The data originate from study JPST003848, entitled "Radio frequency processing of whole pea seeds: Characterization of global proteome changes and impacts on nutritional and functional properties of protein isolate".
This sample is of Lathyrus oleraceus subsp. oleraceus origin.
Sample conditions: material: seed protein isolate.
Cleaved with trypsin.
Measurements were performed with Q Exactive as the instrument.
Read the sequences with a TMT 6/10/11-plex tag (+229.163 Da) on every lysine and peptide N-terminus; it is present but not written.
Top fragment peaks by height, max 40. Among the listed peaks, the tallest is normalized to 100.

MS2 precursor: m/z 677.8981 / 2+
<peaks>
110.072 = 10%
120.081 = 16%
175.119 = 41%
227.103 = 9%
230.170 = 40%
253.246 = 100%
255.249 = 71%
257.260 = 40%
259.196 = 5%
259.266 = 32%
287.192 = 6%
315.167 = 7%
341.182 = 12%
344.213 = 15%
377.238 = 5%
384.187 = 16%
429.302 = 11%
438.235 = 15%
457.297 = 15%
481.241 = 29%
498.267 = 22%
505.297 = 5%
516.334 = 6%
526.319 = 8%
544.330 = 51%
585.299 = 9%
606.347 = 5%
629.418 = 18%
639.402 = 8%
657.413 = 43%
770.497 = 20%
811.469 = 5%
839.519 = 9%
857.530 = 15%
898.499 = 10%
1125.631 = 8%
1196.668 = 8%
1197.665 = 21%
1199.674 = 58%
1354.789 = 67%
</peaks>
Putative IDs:
- GGLSIISPPER: high
Precursor error: -0.2 ppm
Backbone bonds with an ion: 8 of 10
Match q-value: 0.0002
Measured neutral mass: 1353.782 Da
Fragment ions: 175.12 is y1, 230.17 is intact tag, 259.20 is a1, 287.19 is b1, 341.18 is y6-17^2+, 344.21 is b2, 384.19 is y3-17, 429.30 is a3, 457.30 is b3, 481.24 is y4-17, 498.27 is y4, 516.33 is a4, 526.32 is b4-18, 544.33 is b4, 585.30 is y5, 629.42 is a5, 639.40 is b5-18, 657.41 is b5, 770.50 is b6, 811.47 is y7, 839.52 is b7-18, 857.53 is b7, 898.50 is y8, 1354.79 is p